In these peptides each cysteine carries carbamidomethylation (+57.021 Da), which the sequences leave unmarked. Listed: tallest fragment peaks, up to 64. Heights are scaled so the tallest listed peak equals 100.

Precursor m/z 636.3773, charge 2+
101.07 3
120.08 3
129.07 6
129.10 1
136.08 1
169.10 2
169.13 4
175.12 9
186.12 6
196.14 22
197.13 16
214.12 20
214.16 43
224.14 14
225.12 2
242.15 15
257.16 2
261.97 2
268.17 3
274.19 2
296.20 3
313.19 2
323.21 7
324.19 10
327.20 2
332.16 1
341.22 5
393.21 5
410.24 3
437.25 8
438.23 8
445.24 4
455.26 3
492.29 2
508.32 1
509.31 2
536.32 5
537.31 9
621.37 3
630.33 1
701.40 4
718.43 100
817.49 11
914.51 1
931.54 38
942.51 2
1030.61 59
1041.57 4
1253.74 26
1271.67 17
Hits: {"QIVNVPSFIVR": "99%"}
Modifications: none
Molecular formula: C59H98N16O15
Theoretical neutral mass: 1270.7398 Da
Error: +0.2 ppm
Intensity explained: 81%
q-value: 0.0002
Protein's organism: Verticillium dahliae
Ion assignments: 101.07 (a1), 120.08 (Imm-F), 169.13 (int VP-CO), 175.12 (y1), 186.12 (int VN-CO), 197.13 (int VP), 214.12 (int VN), 214.16 (a2), 224.14 (b2-H2O), 225.12 (b2-NH3), 242.15 (b2), 257.16 (y2-NH3), 274.19 (y2), 313.19 (int VNV), 323.21 (b3-H2O), 324.19 (b3-NH3), 327.20 (int IVN), 332.16 (int PSF), 341.22 (b3), 410.24 (int VNVP), 437.25 (b4-H2O), 438.23 (b4-NH3), 445.24 (int PSFI), 455.26 (b4), 536.32 (b5-H2O), 537.31 (b5-NH3), 621.37 (y5), 701.40 (y6-NH3), 718.43 (y6), 817.49 (y7), 914.51 (y8-NH3), 931.54 (y8), 1030.61 (y9)

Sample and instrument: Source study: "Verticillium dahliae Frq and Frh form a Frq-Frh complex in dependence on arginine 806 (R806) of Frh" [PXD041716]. The biological source of the sample is Verticillium dahliae JR2. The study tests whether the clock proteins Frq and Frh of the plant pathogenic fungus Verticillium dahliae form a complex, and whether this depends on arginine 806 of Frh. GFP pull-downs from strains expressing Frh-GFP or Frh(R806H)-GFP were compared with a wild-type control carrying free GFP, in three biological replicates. The sample: strain: JR2; material: mycelium; medium: simulated xylem medium; time: 2 days; extract: GFP pull-down eluate. Proteolysis: trypsin. Mass spectrometer: Q Exactive HF. Where isotope peaks gave a fragment's charge, it was converted to its singly charged m/z.